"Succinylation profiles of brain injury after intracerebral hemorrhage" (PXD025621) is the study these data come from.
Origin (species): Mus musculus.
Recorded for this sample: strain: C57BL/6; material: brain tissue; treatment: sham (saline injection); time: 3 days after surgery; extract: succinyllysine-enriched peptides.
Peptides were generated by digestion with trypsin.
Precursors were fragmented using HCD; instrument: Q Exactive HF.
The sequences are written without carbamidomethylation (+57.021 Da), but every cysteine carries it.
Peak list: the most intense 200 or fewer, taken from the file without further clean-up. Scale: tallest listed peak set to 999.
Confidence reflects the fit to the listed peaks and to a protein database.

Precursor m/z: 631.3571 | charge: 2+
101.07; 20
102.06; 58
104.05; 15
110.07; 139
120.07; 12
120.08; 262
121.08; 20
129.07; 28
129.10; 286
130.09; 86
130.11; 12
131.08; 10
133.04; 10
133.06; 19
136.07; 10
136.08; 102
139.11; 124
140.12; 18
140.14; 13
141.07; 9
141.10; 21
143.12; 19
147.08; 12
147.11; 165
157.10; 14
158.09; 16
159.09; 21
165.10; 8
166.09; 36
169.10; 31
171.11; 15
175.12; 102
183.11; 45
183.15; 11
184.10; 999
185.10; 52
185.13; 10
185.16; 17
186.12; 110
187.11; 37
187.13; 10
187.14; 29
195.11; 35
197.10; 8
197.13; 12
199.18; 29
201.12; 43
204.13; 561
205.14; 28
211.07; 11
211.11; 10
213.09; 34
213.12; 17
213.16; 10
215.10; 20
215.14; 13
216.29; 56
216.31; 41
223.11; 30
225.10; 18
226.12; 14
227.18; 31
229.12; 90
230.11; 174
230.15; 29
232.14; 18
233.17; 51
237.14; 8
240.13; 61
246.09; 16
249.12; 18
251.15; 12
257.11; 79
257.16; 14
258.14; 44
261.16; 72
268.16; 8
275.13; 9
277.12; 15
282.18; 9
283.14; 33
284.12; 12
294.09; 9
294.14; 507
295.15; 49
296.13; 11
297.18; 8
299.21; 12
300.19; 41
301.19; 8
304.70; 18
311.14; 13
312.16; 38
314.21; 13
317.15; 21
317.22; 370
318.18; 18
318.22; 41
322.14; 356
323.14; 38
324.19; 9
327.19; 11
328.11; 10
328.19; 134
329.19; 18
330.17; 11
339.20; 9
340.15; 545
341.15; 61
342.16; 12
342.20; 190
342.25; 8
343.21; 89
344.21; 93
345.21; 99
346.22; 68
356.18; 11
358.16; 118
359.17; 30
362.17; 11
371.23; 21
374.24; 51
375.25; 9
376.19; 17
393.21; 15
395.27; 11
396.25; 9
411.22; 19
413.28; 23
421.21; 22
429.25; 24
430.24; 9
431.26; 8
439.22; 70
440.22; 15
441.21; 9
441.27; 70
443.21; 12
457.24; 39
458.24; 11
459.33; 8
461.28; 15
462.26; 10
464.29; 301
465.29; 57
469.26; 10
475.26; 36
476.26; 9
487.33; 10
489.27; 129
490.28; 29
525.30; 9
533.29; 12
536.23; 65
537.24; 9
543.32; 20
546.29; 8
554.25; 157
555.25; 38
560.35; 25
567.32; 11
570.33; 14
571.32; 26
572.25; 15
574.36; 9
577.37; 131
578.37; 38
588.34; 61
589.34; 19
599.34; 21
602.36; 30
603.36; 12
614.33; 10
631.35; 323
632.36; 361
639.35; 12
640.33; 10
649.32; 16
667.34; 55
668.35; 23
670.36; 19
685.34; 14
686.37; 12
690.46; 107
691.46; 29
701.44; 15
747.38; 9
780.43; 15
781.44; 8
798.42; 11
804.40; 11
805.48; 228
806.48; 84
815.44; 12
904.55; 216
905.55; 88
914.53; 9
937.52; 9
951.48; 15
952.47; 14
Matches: {"EK[+100.0160]VDLLFLGK": 0.99}
Modifications: succinylation on K2 | Backbone bonds with an ion: 8 of 9 | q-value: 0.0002 | Precursor neutral mass: 1260.700 Da | Order not fixed by the main ion series: E1-K2
Fragment assignments: y1 at 147.11 | y2 at 204.13 | y3 at 317.22 | y4 at 464.29 | y5 at 577.37 | y6 at 690.46 | y7 at 805.48 | y8 at 904.55 | b2 at 358.16 | b4 at 572.25 | b5 at 685.34 | b6 at 798.42 | y1-H2O at 129.10 | y1-NH3 at 130.09 | y2-H2O at 186.12 | y2-NH3 at 187.11 | y3-H2O at 299.21 | y3-NH3 at 300.19 | y5-NH3 at 560.35 | b2-H2O at 340.15 | b3-H2O at 439.22 | b4-H2O at 554.25 | a1 at 102.06 | a2 at 330.17 | internal FLG at 318.18 | internal VDL at 328.19 | internal DLL at 342.20 | internal LLF at 374.24 | internal LFLG at 431.26 | internal VDLL at 441.27 | internal K[+100.0160]VD at 443.21 | internal LLFL at 487.33 | internal DLLF at 489.27 | imm. F at 120.08 | imm. F iso1 at 121.08 | y1-H2O iso1 at 130.11 | y2-H2O iso1 at 187.13 | y2 iso1 at 205.14 | y3-NH3 iso1 at 301.19 | y3 iso1 at 318.22 | internal VDL iso1 at 329.19 | b2-H2O iso1 at 341.15 | b2-H2O iso2 at 342.16 | internal DLL iso1 at 343.21 | internal LLF iso1 at 375.25 | b3-H2O iso1 at 440.22 | y4 iso1 at 465.29 | internal DLLF iso1 at 490.28 | b4-H2O iso1 at 555.25 | y5 iso1 at 578.37 | y6 iso1 at 691.46 | y7 iso1 at 806.48 | y8 iso1 at 905.55